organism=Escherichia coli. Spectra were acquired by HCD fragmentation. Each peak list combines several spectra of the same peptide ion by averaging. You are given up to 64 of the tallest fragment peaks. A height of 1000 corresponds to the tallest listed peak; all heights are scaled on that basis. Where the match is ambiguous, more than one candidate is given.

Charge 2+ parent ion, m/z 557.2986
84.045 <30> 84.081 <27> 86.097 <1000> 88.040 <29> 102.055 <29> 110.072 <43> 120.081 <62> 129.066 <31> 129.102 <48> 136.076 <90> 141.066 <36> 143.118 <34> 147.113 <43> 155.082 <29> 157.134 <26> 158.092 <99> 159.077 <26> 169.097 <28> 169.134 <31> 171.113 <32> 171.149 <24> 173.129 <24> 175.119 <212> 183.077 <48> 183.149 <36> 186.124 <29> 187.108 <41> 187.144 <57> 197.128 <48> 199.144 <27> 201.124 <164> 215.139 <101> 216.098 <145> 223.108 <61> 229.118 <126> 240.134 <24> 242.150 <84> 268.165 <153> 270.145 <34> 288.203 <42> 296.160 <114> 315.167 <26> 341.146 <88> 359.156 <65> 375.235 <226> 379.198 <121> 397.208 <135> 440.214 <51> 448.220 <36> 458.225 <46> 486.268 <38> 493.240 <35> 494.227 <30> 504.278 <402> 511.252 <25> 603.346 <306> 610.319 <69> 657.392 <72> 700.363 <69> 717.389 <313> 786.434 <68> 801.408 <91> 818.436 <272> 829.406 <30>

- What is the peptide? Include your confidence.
  Q[-17.0265]AITNVESIR, 0.99

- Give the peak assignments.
  84.045 -> a_1 | 86.097 -> imm(L/I) | 102.055 -> imm(E) | 155.082 -> a_2 | 158.092 -> y_1-NH3 | 173.129 -> int. SI-CO | 175.119 -> y_1 | 183.077 -> b_2 | 187.144 -> int. IT-CO | 197.128 -> int. IT-H2O | 201.124 -> int. SI | 215.139 -> int. IT | 216.098 -> int. TN | 229.118 -> int. VE | 268.165 -> a_3 | 288.203 -> y_2 | 296.160 -> b_3 | 315.167 -> int. TNV | 375.235 -> y_3 | 379.198 -> b_4-H2O | 397.208 -> b_4 | 486.268 -> y_4-H2O | 493.240 -> b_5-H2O | 494.227 -> b_5-NH3 | 504.278 -> y_4 | 511.252 -> b_5 | 603.346 -> y_5 | 610.319 -> b_6 | 700.363 -> y_6-NH3 | 717.389 -> y_6 | 801.408 -> y_7-NH3 | 818.436 -> y_7

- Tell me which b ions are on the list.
  b2, b3, b4, b5 and b6.

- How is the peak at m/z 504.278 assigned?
  The signal at m/z 504.278 is annotated y_4: the last 4 residues (ESIR), charge 1+.